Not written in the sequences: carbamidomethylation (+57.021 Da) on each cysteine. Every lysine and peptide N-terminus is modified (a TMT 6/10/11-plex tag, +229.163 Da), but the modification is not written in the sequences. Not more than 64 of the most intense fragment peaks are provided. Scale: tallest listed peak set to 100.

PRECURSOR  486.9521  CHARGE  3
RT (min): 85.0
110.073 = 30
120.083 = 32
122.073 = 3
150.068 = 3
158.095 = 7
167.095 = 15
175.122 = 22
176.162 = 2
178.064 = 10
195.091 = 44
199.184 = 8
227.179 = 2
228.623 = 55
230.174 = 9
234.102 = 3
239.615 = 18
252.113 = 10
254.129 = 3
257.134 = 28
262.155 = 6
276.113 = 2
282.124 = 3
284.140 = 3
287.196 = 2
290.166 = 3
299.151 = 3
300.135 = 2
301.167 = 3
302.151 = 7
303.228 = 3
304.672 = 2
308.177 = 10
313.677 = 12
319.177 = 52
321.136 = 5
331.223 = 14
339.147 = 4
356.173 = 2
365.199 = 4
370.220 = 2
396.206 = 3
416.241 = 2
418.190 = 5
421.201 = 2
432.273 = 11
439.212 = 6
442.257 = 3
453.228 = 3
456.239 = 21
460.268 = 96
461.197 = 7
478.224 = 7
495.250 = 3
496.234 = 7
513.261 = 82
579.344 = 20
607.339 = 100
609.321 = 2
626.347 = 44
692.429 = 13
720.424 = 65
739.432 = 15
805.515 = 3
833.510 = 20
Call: TEFLLLGHGSR
Confidence in the match: high, 99%
Lower-ranked matches: n/a
Matched intensity: 91%; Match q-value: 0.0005; Organism: Desulfitobacterium hafniense; Precursor neutral mass: 1457.834 Da
Fragment assignments: b(3) = 607.339 | b(2) = 460.268 | y(5) = 513.261 | b(4) = 720.424 | y(4)^2 = 228.623 | y(3) = 319.177 | int. GH = 195.091 | y(6) = 626.347 | imm. F = 120.083 | imm. H = 110.073 | y(5)^2 = 257.134 | y(1) = 175.122 | y(4) = 456.239 | a(3) = 579.344 | b(5) = 833.510 | y(7) = 739.432 | int. GH-28 = 167.095 | b(1) = 331.223 | a(4) = 692.429 | y(6)^2 = 313.677 | a(2) = 432.273 | int. GHG = 252.113 | int. LGH = 308.177 | cleaved tag = 230.174 | int. LL-28 = 199.184 | y(1)-17 = 158.095 | y(5)-17 = 496.234 | y(3)-17 = 302.151 | y(4)-17 = 439.212 | y(2) = 262.155 | int. LGHG = 365.199 | int. GHGS = 339.147 | a(1) = 303.228 | y(3)-18 = 301.167 | a(5) = 805.515 | y(5)-18 = 495.250 | b(2)-18 = 442.257 | int. HGS = 282.124 | y(6)-17 = 609.321 | y(7)^2 = 370.220 | y(6)-18^2 = 304.672 | int. LL = 227.179

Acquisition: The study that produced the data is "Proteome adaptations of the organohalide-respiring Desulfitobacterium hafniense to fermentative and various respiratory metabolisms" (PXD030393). Species sampled: Desulfitobacterium hafniense DCB-2. The enzyme used for digestion was trypsin. Spectra from Orbitrap Fusion Lumos, fragmentation method HCD.